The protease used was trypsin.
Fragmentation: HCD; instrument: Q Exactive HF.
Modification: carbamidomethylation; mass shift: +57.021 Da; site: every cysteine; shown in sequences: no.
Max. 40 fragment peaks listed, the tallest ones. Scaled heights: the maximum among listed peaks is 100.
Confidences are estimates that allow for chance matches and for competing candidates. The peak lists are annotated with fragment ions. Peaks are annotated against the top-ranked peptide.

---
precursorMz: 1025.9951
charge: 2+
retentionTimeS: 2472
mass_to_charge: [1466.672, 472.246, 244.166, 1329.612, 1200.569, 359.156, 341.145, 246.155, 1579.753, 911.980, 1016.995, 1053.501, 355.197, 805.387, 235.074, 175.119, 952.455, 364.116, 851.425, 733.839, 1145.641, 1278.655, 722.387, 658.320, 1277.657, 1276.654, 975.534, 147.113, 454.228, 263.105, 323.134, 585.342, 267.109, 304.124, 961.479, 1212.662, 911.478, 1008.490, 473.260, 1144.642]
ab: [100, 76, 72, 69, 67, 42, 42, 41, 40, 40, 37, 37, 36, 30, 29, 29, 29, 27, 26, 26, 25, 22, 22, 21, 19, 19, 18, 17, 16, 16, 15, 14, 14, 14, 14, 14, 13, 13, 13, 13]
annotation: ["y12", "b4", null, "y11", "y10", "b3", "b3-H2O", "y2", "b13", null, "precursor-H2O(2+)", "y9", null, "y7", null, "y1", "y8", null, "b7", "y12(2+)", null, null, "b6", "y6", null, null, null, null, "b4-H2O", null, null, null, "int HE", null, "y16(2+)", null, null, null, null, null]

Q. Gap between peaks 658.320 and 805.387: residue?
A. Gap of 147.067 observed, consistent with residue mass 147.068 for phenylalanine (F).

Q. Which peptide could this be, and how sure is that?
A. ETQLLHEFTFFGEPEAR
Match probability: 0.99
Also possible: none close

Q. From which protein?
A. NIPSNAP domain-containing protein (pdam_00013918, A0A3M6UBH1, Pocillopora damicornis), residues 161 to 177; the same sequence is also encoded elsewhere (other genes: 1).